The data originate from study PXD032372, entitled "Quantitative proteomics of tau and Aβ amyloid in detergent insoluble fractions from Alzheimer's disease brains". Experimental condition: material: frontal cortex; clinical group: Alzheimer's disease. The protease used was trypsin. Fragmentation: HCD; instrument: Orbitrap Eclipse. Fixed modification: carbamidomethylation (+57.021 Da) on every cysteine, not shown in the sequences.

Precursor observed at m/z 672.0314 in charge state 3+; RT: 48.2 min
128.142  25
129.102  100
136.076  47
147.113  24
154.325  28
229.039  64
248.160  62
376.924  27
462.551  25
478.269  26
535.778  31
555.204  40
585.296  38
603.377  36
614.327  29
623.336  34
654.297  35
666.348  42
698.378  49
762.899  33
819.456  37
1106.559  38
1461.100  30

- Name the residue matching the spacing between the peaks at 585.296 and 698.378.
  The observed gap, 113.082, agrees with the residue mass of leucine or isoleucine (L/I), 113.084.

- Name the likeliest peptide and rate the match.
  1. ARVEELKEDNQVLLETK	high

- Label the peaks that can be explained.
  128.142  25 ?
129.102  100 y1-H2O
136.076  47 ?
147.113  24 y1
154.325  28 ?
229.039  64 ?
248.160  62 y2
376.924  27 ?
462.551  25 ?
478.269  26 b8++
535.778  31 b9++
555.204  40 ?
585.296  38 b5
603.377  36 y5
614.327  29 ?
623.336  34 ?
654.297  35 ?
666.348  42 prec-NH3+++
698.378  49 b6
762.899  33 b13++
819.456  37 b14++
1106.559  38 ?
1461.100  30 ?

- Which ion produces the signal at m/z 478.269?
  m/z: 478.269 | Ion: b8++ | Description: the first 8 residues (ARVEELKE), charge 2+

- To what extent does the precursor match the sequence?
  Calculated m/z: 672.0320; error: -0.9 ppm.

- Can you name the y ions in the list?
  y1, y2 and y5.